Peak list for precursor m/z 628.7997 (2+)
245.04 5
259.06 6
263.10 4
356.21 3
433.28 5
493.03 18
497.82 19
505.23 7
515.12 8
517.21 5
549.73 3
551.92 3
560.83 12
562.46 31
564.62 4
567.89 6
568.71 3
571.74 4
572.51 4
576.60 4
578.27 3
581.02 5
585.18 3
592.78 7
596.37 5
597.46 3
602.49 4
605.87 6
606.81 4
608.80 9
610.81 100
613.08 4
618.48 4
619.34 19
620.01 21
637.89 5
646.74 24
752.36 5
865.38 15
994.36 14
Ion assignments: no ion series assigned
Leading candidate: no confident match

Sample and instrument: The sample was prepared from Saccharomyces cerevisiae. Reduction (TCEP), alkylation (iodoacetamide), chloroform-methanol cleanup, trypsin digestion, Sep-Pak desalting, TMT 2-plex labelling, basic-pH C18 fractionation into super-fractions, nano-LC C18 on Orbitrap Fusion/Lumos with CID MS2 ion trap and SPS-HCD MS3 (multinotch). The sample: run type: fraction series; method: TMT 2-plex, multinotch SPS-MS3, Orbitrap Fusion; fraction: super-fraction 10. Expect fragment mass errors of up to 0.5 m/z.